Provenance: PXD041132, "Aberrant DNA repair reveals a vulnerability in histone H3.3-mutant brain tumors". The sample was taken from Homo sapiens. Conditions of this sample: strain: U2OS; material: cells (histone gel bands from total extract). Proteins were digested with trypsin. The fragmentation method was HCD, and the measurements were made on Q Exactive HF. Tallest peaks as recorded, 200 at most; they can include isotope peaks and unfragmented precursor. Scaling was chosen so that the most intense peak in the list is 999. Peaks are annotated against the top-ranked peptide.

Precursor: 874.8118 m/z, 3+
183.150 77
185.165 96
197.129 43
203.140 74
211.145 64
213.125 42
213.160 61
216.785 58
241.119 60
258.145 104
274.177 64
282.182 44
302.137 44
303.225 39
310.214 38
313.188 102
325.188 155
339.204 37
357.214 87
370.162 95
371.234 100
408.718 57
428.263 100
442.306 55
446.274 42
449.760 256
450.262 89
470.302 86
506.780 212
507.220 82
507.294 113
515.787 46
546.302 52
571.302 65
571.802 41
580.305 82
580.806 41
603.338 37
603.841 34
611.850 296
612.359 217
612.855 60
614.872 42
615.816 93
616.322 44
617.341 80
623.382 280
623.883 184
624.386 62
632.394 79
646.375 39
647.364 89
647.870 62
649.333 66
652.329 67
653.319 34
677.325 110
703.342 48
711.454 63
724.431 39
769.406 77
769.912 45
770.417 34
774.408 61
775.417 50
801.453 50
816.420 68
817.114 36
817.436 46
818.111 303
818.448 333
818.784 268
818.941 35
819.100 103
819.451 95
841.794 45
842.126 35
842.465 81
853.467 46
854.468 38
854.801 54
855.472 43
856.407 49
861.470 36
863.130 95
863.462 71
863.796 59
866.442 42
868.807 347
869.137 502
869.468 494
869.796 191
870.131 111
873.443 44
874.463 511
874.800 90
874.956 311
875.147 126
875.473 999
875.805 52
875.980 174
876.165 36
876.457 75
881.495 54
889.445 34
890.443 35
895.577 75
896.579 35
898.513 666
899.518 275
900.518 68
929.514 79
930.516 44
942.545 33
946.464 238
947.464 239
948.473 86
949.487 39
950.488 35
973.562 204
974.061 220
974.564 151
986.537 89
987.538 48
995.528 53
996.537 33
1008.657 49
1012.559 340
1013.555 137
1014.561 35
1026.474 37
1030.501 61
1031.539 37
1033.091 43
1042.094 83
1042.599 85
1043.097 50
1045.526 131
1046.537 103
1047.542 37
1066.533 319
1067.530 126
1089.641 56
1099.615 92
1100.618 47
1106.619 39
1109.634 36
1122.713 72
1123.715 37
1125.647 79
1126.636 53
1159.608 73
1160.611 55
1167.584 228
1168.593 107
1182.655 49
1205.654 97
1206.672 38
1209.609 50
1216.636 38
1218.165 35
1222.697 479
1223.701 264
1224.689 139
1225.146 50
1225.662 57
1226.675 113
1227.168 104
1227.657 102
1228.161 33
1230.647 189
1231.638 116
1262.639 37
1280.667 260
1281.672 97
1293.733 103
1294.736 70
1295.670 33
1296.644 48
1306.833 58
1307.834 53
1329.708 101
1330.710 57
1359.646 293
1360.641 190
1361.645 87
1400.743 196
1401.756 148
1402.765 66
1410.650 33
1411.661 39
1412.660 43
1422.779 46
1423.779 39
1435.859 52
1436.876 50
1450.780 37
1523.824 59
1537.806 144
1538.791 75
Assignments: y4 (546.302), y5 +A (617.341), y6 +K[Propionyl] (801.453), y7 +P (898.513), y7^2 (449.760), y8 +N (1012.559), y8^2 (506.780), y9 +L (1125.647), y10 +P (1222.697), y10^2 (611.850), y11 +A (1293.733), y11^2 (647.364), y12 +E (1422.779), y13 +T (1523.824), y21^2 (1226.675), y21^3 (818.111), y22^3 +A (841.794), b9 (986.537), b10 +L (1099.615), b12 +TE (1329.708), b13 +A (1400.743), y2-H2O (258.145), y7-NH3 (881.495), y8-NH3 (995.528), y10-NH3 (1205.654), y10-NH3^2 (603.338), y21-NH3^2 (1218.165), b11-H2O (1182.655), prec-H2O^3 (868.807), internal APL (282.182), internal TEA (302.137), internal PLN (325.188), internal PEEHPI (703.342), y7^2 iso1 (450.262), y10-NH3^2 iso1 (603.841), y11^2 iso1 (647.870), y21^3 iso1 (818.448), y21^3 iso2 (818.784), y22^3 iso1 (842.126), y22^3 iso2 (842.465), prec-H2O^3 iso1 (869.137), prec-H2O^3 iso2 (869.468), prec-H2O^3 iso3 (869.796), y7 iso1 (899.518), y7 iso2 (900.518), b9 iso1 (987.538), y8-NH3 iso1 (996.537), y8 iso1 (1013.555), y8 iso2 (1014.561), b10 iso1 (1100.618), y10 iso1 (1223.701), y21^2 iso1 (1227.168), y11 iso1 (1294.736), b12 iso1 (1330.710), b13 iso1 (1401.756), b13 iso2 (1402.765), y12 iso1 (1423.779)
Putative IDs:
1. VAPEEHPILLTEAPLNPK[Propionyl]ANREK, probability 90%
Chemical formula: C117H192N32O36 | Intensity explained: 39% | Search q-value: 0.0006 | Precursor neutral mass: 2621.414 Da | Order not fixed by the main ion series: P3-L9, N20-K23